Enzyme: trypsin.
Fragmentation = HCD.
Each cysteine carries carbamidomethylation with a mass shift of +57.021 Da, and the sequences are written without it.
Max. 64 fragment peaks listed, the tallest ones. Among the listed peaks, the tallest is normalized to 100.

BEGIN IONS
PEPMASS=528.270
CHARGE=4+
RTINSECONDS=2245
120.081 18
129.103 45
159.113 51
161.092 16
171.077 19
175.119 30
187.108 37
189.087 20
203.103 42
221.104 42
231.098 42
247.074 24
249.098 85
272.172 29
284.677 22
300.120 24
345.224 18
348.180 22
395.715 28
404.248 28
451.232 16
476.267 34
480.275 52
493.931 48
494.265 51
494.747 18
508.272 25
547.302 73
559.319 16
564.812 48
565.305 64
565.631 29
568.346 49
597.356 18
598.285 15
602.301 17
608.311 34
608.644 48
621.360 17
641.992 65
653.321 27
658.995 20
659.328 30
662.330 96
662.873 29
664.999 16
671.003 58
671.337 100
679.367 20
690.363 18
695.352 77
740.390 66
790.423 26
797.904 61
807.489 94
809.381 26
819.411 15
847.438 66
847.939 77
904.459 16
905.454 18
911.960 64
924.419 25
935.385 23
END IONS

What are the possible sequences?
VSTEVDARLSFDKDAMVAR
Probability correct: 99%

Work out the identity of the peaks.
y18^3 isotope 671.337, y6 662.330, y15^2 isotope 847.939, y5 547.302, y13^2 740.390, y15^2 847.438, y17^3 641.992, y16^2 911.960, y14^2 797.904, y18^3 671.003, a2 159.113, y13^3 isotope 494.265, y13^3 493.931, y16^3 isotope 608.644, internal TE-CO 203.103, internal TE 231.098, b2 187.108, y16^3 608.311, y4 476.267, y1 175.119, y7^2 395.715, y7 790.423, internal ST 189.087, internal ST-H2O 171.077, F immonium 120.081, y8 905.454, y3 345.224, internal ST-CO 161.092